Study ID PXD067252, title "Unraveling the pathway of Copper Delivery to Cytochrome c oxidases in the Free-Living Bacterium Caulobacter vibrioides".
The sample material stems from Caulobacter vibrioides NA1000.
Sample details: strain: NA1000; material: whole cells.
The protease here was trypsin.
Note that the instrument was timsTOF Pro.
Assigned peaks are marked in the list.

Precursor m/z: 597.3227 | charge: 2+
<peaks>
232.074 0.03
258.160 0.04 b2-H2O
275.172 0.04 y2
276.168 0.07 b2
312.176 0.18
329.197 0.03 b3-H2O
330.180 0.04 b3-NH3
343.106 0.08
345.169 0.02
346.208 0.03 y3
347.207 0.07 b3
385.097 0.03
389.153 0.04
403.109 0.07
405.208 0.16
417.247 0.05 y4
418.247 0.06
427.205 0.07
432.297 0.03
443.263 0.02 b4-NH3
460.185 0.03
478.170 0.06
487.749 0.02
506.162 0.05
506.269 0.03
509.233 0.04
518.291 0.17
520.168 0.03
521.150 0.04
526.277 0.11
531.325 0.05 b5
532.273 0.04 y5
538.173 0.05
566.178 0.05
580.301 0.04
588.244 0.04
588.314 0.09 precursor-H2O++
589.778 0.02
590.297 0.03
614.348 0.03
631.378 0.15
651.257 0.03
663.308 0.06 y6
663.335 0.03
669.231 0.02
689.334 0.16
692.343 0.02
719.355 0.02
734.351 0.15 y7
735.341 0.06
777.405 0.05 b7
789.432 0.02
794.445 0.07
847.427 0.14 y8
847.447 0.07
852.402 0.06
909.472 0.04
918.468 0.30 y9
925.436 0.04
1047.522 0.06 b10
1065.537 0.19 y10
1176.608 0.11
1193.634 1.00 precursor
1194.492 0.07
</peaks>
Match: KFAIAMDAAQK, probability 0.99
Mods: none | Chemical formula: C53H88N14O15S | Monoisotopic mass: 1192.6274 Da | Mass error: +2.9 ppm | Share of listed intensity explained: 49% | Backbone bonds with an ion: 10 of 10 | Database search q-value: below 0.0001 | Taxon: Caulobacter vibrioides | Order taken from the database: none